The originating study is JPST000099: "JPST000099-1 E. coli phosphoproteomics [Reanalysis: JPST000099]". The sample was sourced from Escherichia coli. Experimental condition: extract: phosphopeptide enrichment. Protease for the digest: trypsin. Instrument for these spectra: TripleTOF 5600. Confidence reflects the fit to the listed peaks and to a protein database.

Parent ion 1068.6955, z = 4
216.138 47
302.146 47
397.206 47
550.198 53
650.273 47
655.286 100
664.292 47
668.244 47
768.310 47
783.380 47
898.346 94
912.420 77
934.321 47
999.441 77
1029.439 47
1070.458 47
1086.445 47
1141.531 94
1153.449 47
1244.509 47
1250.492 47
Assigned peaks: y3 +YSK = 397.21, y8 = 912.42, y9 +S = 999.44, y10 +A = 1070.46, y11 +A = 1141.53, y14 2+ +FSC(cam) = 768.31, b10 = 1086.45, y2-H2O = 216.14, b5-NH3 = 550.20
Interpretation: DGEHQTVMMGWTGDNGDPDNFFATLFSC(cam)AASEQGSNYSK
Assignment confidence: tentative
Precursor neutral mass: 4270.753 Da